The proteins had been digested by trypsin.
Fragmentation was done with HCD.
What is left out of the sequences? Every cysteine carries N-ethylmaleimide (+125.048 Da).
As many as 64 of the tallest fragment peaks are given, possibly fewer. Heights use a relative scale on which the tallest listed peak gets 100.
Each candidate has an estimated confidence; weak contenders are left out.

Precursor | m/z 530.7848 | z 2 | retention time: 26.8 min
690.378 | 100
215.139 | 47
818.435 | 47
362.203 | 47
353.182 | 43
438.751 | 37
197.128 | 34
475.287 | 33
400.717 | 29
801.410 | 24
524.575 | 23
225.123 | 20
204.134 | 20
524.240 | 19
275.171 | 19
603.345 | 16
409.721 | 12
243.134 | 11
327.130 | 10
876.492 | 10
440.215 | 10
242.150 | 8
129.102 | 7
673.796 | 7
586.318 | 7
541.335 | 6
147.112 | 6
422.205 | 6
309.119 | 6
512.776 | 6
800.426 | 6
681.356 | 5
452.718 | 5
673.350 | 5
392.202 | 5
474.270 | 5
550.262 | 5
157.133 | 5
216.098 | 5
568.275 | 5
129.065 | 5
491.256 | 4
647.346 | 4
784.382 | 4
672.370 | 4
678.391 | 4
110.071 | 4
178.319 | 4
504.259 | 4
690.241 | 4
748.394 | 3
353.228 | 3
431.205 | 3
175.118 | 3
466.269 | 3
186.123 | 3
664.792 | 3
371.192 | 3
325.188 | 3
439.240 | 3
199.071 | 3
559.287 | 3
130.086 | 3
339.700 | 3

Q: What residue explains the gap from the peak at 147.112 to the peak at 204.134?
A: The gap is 57.022, which matches glycine (G), residue mass 57.021.

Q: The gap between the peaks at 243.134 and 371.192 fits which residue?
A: The gap comes to 128.058. The residue that fits is glutamine (Q), residue mass 128.059.

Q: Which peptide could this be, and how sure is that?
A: ELQSQLSAGK
Confidence in the match: firm

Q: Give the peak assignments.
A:
690.378	y7
215.139	a2
818.435	y8
362.203	y4
353.182	b3-H2O
475.287	y5
400.717	y8-H2O++
801.410	y8-NH3
225.123	b2-H2O
204.134	y2
275.171	y3
603.345	y6
409.721	y8++
243.134	b2
440.215	b4-H2O
242.150	internal LQ
129.102	y1-H2O
586.318	y6-NH3
147.112	y1
800.426	y8-H2O
681.356	b6-H2O
673.350	y7-NH3
216.098	internal QS
568.275	b5-H2O
129.065	internal AG
672.370	y7-H2O
186.123	y2-H2O
371.192	b3
130.086	y1-NH3

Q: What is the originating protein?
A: Uncharacterized protein (AAT19DRAFT_13996, A0A2T0AAD6, Rhodotorula toruloides), residues 1436 to 1445 (other genes whose proteins hold it: 2).

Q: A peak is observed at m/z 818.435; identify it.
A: What appears at m/z 818.435 is y8, namely the last 8 residues (QSQLSAGK), charge 1+.

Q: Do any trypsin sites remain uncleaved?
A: No missed sites.

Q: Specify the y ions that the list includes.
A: y1, y2, y3, y4, y5, y6, y7 and y8.